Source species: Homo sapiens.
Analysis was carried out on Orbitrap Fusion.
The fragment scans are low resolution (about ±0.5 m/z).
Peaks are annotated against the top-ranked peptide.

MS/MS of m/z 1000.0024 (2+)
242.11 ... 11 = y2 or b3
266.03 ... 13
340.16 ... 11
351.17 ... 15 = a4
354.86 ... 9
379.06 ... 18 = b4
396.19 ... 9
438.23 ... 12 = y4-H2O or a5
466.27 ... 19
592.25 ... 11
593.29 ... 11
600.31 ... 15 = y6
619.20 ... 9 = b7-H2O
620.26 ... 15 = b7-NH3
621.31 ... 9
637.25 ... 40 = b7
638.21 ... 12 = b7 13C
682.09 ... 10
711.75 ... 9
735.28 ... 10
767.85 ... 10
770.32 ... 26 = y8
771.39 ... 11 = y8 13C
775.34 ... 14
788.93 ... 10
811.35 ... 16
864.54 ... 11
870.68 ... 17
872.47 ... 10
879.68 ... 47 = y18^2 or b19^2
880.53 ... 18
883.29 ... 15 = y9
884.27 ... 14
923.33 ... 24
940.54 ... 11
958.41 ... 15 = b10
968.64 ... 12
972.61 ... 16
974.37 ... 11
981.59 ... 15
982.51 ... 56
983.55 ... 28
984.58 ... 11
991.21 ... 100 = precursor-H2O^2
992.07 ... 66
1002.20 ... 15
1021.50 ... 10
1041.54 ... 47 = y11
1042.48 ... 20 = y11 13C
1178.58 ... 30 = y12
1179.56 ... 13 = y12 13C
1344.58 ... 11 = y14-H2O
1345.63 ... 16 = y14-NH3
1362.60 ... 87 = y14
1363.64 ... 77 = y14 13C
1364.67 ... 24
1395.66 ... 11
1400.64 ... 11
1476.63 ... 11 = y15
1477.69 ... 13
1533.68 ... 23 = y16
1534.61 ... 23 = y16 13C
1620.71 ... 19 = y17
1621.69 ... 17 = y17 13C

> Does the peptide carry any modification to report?
Yes, this peptide has a heavy SILAC label on R21.

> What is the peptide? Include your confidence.
GPSHSGNPSHGTLGLSGTLGR(+10) (prob. 0.99)

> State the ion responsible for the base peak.
The peak at m/z 991.21 is assigned to precursor-H2O^2, which represents the whole peptide after loss of water.

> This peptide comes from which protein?
Proline and serine-rich protein 1 (PROSER1, Q86XN7), residues 621 to 641.